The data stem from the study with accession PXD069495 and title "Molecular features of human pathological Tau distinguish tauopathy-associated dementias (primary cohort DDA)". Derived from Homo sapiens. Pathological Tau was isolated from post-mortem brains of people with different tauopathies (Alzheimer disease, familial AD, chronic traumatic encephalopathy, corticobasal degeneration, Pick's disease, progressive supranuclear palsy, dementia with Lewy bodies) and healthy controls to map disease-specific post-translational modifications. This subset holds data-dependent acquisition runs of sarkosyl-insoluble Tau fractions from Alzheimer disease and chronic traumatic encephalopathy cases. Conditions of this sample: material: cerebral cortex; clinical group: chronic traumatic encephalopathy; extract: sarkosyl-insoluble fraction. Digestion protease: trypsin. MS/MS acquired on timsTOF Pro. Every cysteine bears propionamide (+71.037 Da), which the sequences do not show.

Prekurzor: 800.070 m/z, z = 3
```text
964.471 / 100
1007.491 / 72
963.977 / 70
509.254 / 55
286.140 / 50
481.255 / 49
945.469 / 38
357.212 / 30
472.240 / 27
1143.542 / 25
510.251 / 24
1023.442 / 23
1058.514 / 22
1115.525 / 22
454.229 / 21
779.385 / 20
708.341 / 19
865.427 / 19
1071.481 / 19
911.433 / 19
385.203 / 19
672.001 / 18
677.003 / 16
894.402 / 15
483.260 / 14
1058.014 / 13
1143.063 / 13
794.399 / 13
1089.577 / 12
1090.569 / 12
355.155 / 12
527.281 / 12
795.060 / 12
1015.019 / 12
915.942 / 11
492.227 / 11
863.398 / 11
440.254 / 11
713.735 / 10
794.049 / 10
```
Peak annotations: y4 = 492.227, y9 = 1058.514, y17²⁺ = 963.977, y18²⁺ = 1007.491, y21²⁺ = 1143.063, b3 = 286.140, b4 = 385.203, b5 = 472.240, b5-H2O = 454.229, b18-NH3²⁺ = 945.469, a4 = 357.212, y17²⁺ isotope = 964.471
Peptide: LGDVSPTQIDVSQFGSFKEDTK, 0.90
Calculated mass: 2397.1700 Da | Neutral mass: 2397.188 Da | Residues whose order the peaks leave open: G2-D3, P6-Q13, F14-K18, E19-K22